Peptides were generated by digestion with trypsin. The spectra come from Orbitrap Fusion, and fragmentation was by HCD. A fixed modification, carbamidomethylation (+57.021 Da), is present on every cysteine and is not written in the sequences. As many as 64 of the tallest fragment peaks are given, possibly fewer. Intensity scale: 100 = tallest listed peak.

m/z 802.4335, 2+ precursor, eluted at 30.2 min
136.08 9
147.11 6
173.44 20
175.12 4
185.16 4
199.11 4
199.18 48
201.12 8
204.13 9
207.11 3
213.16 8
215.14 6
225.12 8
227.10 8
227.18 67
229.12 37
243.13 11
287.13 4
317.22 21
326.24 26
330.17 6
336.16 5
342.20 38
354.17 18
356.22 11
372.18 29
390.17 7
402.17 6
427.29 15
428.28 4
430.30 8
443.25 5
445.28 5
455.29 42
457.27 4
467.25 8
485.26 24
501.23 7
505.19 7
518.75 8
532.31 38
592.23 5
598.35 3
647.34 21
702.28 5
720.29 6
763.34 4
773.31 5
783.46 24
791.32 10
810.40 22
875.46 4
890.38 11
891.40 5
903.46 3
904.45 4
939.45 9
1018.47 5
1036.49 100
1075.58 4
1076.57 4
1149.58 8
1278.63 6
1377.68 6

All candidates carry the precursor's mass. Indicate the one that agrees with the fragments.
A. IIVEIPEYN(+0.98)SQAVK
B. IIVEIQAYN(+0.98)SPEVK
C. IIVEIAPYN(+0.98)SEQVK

A. Counting the matched b and y ions gives 14 for A, 9 for B and 9 for C.

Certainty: very high, 99%
Fragment ions:
147.11 y1+
317.22 y3+
445.28 y4+
532.31 y5+
647.34 y6+
810.40 y7+
1036.49 y9+
518.75 y9++
1149.58 y10+
1278.63 y11+
1377.68 y12+
227.18 b2+
326.24 b3+
455.29 b4+
199.18 a2+
427.29 a4+
185.16 internal-IV-CO
199.11 internal-PE-CO
201.12 internal-VE-CO
213.16 internal-IV
215.14 internal-EI-CO
225.12 internal-EI-H2O
227.10 internal-PE
229.12 internal-VE
243.13 internal-EI
287.13 internal-SQA
342.20 internal-IVE
390.17 internal-PEY
505.19 internal-PEYN(+0.98)
592.23 internal-PEYN(+0.98)S
136.08 immonium Y